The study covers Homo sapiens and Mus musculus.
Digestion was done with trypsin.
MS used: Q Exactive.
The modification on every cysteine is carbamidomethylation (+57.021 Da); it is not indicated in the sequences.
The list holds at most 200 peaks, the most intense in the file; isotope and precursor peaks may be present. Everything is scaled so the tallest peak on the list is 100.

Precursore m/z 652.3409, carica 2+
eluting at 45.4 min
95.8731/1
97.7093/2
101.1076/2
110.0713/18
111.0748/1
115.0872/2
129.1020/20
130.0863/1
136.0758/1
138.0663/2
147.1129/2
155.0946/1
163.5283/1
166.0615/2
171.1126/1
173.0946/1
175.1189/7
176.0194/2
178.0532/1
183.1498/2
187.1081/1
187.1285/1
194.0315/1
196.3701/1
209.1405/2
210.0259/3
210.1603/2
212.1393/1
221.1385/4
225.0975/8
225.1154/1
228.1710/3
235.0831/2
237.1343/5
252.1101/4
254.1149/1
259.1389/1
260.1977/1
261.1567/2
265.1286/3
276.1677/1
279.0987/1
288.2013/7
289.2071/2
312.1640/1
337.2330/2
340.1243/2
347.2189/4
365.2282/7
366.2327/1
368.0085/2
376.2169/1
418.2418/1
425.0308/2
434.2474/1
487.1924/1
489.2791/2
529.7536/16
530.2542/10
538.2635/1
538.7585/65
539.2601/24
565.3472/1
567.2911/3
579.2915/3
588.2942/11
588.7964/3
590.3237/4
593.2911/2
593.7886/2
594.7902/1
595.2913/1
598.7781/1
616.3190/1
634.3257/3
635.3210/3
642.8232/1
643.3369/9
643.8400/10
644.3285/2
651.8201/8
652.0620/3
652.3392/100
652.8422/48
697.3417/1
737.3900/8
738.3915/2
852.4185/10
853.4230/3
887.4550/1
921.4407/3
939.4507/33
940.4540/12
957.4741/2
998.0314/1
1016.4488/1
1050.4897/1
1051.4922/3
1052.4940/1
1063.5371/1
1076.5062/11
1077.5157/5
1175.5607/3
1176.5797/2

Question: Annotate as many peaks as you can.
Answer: 175.1189 is y1+; 276.1677 is y2+; 418.2418 is y4+; 489.2791 is y5+; 590.3237 is y6+; 737.3900 is y7+; 852.4185 is y8+; 939.4507 is y9+; 1076.5062 is y10+; 538.7585 is y10++; 1175.5607 is y11+; 588.2942 is y11++; 228.1710 is b2+; 365.2282 is b3+; 567.2911 is b5+; 957.4741 is b9+; 259.1389 is y2-NH3+; 921.4407 is y9-H2O+; 529.7536 is y10-H2O++; 579.2915 is y11-H2O++; 210.1603 is b2-H2O+; 347.2189 is b3-H2O+; 434.2474 is b4-H2O+; 697.3417 is b6-NH3+; 101.1076 is a1+; 337.2330 is a3+; 643.3369 is prec-H2O++; 652.3392 is prec++; 209.1405 is internal VH-CO; 225.0975 is internal HS; 237.1343 is internal VH; 340.1243 is internal HSD; 487.1924 is internal HSDF; 110.0713 is Imm-H; 111.0748 is Imm-H M+1; 366.2327 is b3+ M+1; 530.2542 is y10-H2O++ M+1; 539.2601 is y10++ M+1; 588.7964 is y11++ M+1; 643.8400 is prec-H2O++ M+1; 652.8422 is prec++ M+1; 738.3915 is y7+ M+1; 853.4230 is y8+ M+1; 940.4540 is y9+ M+1; 1077.5157 is y10+ M+1

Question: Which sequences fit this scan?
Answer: KVHSDFTAAATR
How sure: secure, 99%
Alternative assignments: n/a

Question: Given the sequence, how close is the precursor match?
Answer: The theoretical m/z is 652.3413, which gives an error of -0.6 ppm.

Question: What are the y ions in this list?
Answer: y1, y2, y4, y5, y6, y7, y8, y9, y10 and y11.